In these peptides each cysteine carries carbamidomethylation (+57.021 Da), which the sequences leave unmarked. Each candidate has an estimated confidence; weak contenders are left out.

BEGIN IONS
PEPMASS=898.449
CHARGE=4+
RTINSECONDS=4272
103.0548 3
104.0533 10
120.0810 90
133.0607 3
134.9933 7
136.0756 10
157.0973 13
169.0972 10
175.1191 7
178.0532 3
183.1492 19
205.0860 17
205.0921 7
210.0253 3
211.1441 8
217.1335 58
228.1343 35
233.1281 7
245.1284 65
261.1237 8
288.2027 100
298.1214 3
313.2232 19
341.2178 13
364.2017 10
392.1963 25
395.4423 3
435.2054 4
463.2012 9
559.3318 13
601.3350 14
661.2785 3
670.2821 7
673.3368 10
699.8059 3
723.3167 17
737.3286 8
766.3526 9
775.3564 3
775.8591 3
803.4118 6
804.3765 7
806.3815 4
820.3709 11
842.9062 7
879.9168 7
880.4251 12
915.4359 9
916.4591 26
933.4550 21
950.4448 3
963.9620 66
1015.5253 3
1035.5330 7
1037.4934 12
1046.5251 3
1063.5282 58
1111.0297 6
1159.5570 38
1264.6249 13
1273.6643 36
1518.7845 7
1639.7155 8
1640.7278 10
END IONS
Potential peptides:
1) VGALPYPSMFPLPFFPAFSQSMYPFPDRDLR (99%)
Modifications: none
Molecular formula: C173H244N38O42S2
Theoretical neutral mass: 3589.7567 Da
Cleavages seen: 17 of 30
Source protein: Histone-lysine N-methyltransferase MECOM (MECOM, Q03112)
Organism: Homo sapiens
Measured neutral mass: 3589.767 Da
Residues whose order the peaks leave open: V1-G2, P5-Y6, P7-M9, P11-L12, S19-Y23, P24-D27, R28-D29
Fragment matches:
288.2027 → y2
120.0810 → immonium F
963.9620 → y16^2+
245.1284 → internal FP
217.1335 → internal FP-28
1063.5282 → b10
1159.5570 → y19^2+
1273.6643 → b12
228.1343 → b3
916.4591 → b9
392.1963 → internal PFF
313.2232 → a4
183.1492 → internal LP-28
723.3167 → internal PYPSMF
601.3350 → b6
1264.6249 → y21^2+
341.2178 → b4
157.0973 → b2
559.3318 → y4
880.4251 → y14^2+ isotope
1037.4934 → y17^2+
169.0972 → internal PA
136.0756 → immonium Y
673.3368 → internal PSMFPL
104.0533 → immonium M
915.4359 → y15^2+
463.2012 → internal PSMF
211.1441 → internal LP
261.1237 → internal PY
233.1281 → internal PY-28
175.1191 → y1
879.9168 → y14^2+
1035.5330 → a10
1111.0297 → y18^2+
806.3815 → y13^2+
1015.5253 → y8

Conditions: Sample from Homo sapiens. Deep site-specific mapping of SUMO2/3 acceptor lysines in human U2OS cells using a lysine-deficient (K0) SUMO enrichment strategy, with analysis of co-modification by phosphorylation and other PTMs. Replicate preparations in several series were analysed both unfractionated and as peptide fractions. Recorded for this sample: strain: U2OS; material: cells; method: Q Exactive HF; fraction: F6. Digestion: trypsin. The technique used to fragment the peptides was HCD.